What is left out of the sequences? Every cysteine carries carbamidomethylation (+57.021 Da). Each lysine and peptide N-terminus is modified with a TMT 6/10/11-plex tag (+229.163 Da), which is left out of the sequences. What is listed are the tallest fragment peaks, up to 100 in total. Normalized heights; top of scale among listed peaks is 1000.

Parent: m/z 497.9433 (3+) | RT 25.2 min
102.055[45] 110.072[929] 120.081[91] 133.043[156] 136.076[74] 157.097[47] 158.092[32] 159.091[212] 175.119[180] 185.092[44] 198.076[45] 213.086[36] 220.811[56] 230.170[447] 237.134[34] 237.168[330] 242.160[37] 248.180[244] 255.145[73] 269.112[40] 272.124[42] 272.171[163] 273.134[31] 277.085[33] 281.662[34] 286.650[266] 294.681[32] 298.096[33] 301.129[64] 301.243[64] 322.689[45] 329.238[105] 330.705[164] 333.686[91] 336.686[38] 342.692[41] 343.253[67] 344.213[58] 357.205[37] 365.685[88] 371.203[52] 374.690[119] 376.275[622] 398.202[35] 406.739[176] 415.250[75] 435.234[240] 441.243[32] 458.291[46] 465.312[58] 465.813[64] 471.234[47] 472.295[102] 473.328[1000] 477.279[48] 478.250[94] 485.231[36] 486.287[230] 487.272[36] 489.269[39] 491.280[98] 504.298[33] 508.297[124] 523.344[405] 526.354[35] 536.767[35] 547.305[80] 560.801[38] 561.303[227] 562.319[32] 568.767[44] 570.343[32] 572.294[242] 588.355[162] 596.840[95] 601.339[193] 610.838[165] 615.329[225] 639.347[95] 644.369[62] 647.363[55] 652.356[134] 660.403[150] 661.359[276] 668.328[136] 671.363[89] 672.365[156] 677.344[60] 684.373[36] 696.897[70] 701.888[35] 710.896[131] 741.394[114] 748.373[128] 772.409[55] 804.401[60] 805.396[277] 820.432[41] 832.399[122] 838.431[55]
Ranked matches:
- LEEM[Oxidation]GVDPK - firm, 99%
Formula: C59[13C]8H112N12[15N]2O21S | Theoretical neutral mass: 1490.8056 Da | Share of listed intensity explained: 30% | Cleavages seen: 8 of 8 | Measured neutral mass: 1490.808 Da | Order not shown by the fragments: none
Peak assignments: 473.328 = y2 | 376.275 = y1 | 230.170 = tag ion | 237.168 = y2^2 | 805.396 = b5 | 601.339 = b3 | 588.355 = y3 | 748.373 = b4 | 741.394 = b5-64 | 472.295 = b2 | 343.253 = b1 | 344.213 = y4^2 | 102.055 = imm(E) | 272.124 = internal GVD | 684.373 = b4-64 | 570.343 = y3-18 | 294.681 = y3^2

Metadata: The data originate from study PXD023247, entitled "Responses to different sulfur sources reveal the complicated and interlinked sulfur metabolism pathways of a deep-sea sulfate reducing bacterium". Biological source: Oceanidesulfovibrio marinus. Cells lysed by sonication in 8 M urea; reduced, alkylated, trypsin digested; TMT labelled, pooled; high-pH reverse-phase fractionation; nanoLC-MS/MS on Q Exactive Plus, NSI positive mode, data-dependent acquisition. Sample details: run type: fraction series; strain: CS1; material: cells. Proteolysis: trypsin. Measured on Q Exactive Plus (HCD).